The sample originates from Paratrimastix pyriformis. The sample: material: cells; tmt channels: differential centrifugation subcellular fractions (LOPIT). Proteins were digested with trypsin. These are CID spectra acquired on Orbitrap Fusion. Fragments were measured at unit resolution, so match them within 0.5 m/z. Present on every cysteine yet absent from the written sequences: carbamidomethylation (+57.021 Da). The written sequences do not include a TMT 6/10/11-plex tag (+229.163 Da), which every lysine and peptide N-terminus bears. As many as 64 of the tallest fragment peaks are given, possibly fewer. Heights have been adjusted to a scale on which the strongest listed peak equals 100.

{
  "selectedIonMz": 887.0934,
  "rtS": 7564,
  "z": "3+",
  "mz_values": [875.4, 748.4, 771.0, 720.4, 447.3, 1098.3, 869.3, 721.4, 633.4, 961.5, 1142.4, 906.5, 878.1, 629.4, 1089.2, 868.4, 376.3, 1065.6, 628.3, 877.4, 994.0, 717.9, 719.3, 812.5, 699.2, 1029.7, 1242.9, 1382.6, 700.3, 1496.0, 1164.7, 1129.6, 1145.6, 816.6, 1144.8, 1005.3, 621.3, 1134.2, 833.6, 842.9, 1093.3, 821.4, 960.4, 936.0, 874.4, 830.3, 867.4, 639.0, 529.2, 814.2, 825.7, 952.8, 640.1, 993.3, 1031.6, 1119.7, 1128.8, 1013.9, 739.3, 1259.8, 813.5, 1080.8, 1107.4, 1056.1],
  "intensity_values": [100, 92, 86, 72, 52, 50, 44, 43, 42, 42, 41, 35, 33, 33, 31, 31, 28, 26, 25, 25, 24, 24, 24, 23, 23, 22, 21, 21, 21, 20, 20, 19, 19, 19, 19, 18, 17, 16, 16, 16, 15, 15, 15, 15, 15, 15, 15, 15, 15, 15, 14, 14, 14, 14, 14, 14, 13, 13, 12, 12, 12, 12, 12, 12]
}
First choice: DYLDSGCNGGNLGNSWSWAK
Certainty: 0.99
Modified residues: only the fixed ones
Molecular formula: C110[13C]8H173N29[15N]2O37S
Calculated monoisotopic mass: 2658.2538 Da
Mass error: +1.7 ppm
Intensity explained: 39%
Bond coverage: 8 of 19
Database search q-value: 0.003
Protein: Gut-specific cysteine proteinase (PAPYR_6315, A0ABQ8UFJ1)
Residues: 131-150
Cleavage: one end was not made by the enzyme
Order taken from the database: D1-L3, D4-N11, G13-S15
What each peak is:
b12 2+: 748.4
y4: 720.4
y2: 447.3
b18-H2O 2+: 1098.3
y4 13C: 721.4
y3: 633.4
b16-H2O 2+: 961.5
b19 2+: 1142.4
y5: 906.5
b15-H2O 2+: 868.4
y1: 376.3
b15 2+: 877.4
b11: 1382.6
y8: 1164.7
b3: 621.3
b17 2+: 1013.9
b12-H2O 2+: 739.3
y7 or b18 2+: 1107.4